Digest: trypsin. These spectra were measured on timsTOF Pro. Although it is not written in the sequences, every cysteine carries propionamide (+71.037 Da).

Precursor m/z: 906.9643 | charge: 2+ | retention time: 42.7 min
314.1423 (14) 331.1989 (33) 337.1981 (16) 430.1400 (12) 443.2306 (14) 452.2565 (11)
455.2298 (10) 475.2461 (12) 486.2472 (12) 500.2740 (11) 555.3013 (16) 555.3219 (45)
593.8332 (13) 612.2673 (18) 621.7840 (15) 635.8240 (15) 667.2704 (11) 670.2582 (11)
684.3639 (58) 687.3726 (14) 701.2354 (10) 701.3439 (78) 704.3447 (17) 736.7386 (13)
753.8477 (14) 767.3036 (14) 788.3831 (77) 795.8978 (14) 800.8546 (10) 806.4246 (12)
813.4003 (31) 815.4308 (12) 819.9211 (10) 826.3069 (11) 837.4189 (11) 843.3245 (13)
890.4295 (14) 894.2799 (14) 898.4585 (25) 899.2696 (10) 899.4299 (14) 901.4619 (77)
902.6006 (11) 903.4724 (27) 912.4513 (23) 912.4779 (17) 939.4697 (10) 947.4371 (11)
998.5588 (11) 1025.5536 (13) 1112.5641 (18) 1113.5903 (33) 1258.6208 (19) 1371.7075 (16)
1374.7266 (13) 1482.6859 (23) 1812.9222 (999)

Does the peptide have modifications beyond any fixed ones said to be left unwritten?
No, nothing to report.

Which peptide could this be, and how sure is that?
SPEKIEEVLSPEGSPSK
Match probability: 99%

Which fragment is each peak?
| m/z | ion |
|---|---|
| 331.20 | y3 |
| 475.25 | y5 |
| 500.27 | int(EKIE) |
| 555.32 | b5 |
| 684.36 | b6 |
| 701.34 | y7 |
| 788.38 | y8 |
| 806.42 | y15-NH3++ |
| 813.40 | b7 |
| 898.46 | precursor-NH3++ |
| 901.46 | y9 |
| 912.48 | b8 |
| 1025.55 | b9 |
| 1112.56 | b10 |
| 1258.62 | y12 |
| 1371.71 | y13 |
| 1812.92 | precursor |

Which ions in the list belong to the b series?
b5, b6, b7, b8, b9 and b10.

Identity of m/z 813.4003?
m/z 813.4003 is due to b7, that is, the first 7 residues (SPEKIEE), charge 1+.

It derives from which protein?
Gamma-adducin (ADD3, Q9UEY8), residues 664 to 680.